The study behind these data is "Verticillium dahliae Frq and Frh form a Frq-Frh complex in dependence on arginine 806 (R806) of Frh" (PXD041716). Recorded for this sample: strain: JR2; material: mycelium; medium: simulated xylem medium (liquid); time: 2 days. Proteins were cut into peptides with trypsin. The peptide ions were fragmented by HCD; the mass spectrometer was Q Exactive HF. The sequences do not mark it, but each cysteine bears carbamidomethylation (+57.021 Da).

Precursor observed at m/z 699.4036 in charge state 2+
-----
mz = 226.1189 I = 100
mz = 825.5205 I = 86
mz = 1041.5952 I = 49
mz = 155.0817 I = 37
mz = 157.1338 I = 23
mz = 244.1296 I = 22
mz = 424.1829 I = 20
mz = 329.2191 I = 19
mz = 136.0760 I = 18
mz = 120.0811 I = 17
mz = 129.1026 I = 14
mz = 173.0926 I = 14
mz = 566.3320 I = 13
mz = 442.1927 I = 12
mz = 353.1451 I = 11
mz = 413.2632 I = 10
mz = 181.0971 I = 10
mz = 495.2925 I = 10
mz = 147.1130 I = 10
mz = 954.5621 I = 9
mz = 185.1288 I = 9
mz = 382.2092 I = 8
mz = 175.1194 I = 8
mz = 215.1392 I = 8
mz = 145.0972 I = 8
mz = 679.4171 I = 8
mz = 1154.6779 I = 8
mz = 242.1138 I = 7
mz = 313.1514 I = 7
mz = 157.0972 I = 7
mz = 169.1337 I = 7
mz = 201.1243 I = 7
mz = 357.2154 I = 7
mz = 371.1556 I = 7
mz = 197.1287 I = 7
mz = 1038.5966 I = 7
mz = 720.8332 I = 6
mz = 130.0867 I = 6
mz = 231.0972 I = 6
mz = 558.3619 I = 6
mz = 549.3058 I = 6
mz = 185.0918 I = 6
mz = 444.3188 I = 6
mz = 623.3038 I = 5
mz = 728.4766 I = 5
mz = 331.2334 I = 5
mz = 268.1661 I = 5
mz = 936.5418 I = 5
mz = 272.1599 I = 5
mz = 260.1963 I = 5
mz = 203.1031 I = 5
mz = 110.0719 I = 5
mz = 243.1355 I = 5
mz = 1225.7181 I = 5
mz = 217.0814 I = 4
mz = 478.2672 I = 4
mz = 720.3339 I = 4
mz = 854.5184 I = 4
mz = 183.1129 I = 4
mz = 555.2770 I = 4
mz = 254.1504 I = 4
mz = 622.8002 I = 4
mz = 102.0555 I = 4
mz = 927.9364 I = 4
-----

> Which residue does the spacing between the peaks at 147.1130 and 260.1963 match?
Observed 113.0833, residue mass 113.0841, matched to leucine or isoleucine (L/I).

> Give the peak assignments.
102.0555: imm(E), 129.1026: y1-H2O, 130.0867: y1-NH3, 145.0972: a2, 147.1130: y1, 155.0817: b2-H2O, 157.1338: internal-AI-CO, 173.0926: b2, 183.1129: internal-IS-H2O, 185.1288: internal-AI, 201.1243: internal-IS, 217.0814: internal-SE, 226.1189: b3-H2O, 244.1296: b3, 254.1504: internal-AIS-H2O, 260.1963: y2, 268.1661: internal-PGL, 272.1599: internal-AIS, 329.2191: a4, 331.2334: y3, 357.2154: b4, 371.1556: internal-SEPG, 382.2092: internal-PGLN, 413.2632: y8++, 444.3188: y4, 495.2925: internal-PGLNL, 555.2770: b6-H2O, 558.3619: y5, 566.3320: internal-PGLNLA, 825.5205: y8, 954.5621: y9, 1041.5952: y10, 1154.6779: y11, 1225.7181: y12

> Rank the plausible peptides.
1. ATAISEPGLNLAIK	secure